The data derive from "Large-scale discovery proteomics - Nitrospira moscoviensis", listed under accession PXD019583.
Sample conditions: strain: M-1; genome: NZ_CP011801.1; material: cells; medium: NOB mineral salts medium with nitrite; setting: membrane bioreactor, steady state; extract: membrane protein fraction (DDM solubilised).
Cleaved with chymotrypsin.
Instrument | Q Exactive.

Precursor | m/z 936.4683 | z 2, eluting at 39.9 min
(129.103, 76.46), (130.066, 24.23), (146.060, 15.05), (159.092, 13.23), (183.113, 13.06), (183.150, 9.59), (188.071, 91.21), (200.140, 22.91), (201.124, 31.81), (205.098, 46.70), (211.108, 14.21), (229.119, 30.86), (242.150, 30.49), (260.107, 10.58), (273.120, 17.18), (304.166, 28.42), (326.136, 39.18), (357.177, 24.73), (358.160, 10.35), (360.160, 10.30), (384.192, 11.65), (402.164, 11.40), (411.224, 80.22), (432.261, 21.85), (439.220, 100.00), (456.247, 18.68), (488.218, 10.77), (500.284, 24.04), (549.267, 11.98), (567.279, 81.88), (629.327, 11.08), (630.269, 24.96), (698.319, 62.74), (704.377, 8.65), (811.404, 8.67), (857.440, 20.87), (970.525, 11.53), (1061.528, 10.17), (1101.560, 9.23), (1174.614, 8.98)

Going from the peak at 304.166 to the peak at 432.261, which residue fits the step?
Gap of 128.095 observed, consistent with residue mass 128.095 for lysine (K).

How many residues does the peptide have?
The peptide has 16 residues.

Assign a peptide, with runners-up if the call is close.
[Gln->pyro-Glu]-QVDLQMIDLESNAKVW
Estimated confidence: 0.99

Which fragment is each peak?
205.098 -> y1; 304.166 -> y2; 432.261 -> y3; 704.377 -> y6; 1061.528 -> y9; 1174.614 -> y10; 211.108 -> b2; 326.136 -> b3; 439.220 -> b4; 567.279 -> b5; 698.319 -> b6; 811.404 -> b7; 549.267 -> b5-H2O; 183.113 -> a2; 411.224 -> a4; 200.140 -> internal AK; 201.124 -> internal DL-CO; 229.119 -> internal DL; 242.150 -> internal LQ; 260.107 -> internal QM; 273.120 -> internal SNA; 357.177 -> internal DLQ; 358.160 -> internal DLE; 360.160 -> internal MID; 402.164 -> internal ESNA; 456.247 -> internal VDLQ; 488.218 -> internal DLQM; 159.092 -> imm W

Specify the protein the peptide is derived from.
Penicillin-binding protein activator LpoB (NITMOv2_3177, A0A0K2GF46), residues 171 to 186.

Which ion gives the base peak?
The ion observed at m/z 439.220 is b4. It represents the first 4 residues (QVDL), charge 1+.

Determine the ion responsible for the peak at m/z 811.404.
What appears at m/z 811.404 is b7, namely the first 7 residues (QVDLQMI), charge 1+.

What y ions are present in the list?
y1, y2, y3, y6, y9 and y10.